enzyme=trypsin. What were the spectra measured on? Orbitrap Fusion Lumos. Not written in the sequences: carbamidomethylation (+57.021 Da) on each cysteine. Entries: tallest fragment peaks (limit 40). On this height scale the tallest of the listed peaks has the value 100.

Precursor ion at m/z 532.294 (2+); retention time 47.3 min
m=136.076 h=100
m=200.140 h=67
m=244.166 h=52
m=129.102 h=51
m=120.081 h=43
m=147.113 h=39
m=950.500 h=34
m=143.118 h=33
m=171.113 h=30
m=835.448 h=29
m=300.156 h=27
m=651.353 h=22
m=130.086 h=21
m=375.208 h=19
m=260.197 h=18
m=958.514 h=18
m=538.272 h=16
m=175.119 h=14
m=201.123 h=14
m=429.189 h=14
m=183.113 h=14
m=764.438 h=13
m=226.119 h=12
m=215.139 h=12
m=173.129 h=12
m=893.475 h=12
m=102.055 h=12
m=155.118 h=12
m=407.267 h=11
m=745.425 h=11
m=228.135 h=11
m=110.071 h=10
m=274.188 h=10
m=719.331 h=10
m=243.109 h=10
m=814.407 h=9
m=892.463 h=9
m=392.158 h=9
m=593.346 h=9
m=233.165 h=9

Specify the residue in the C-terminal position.
The residue is lysine (K).

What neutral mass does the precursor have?
1062.573 Da, obtained as 2 × (m/z − 1.00728).

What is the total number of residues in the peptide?
Length: 9 residues.

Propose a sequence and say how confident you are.
LGEILYMPK [fairly high, 90%]

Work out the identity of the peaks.
Imm-Y: 136.076
y2: 244.166
y1-H2O: 129.102
y1: 147.113
y8: 950.500
a2: 143.118
b2: 171.113
b3: 300.156
y5: 651.353
y1-NH3: 130.086
y3: 375.208
y4: 538.272
y6: 764.438
y7: 893.475
Imm-E: 102.055

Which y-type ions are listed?
y1, y2, y3, y4, y5, y6, y7 and y8.

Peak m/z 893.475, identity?
At m/z 893.475 the ion is y7, which denotes the last 7 residues (EILYMPK), charge 1+.

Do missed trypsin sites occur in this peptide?
Missed sites: 0.

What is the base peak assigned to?
m/z 136.076, ion Imm-Y, the immonium ion of tyrosine.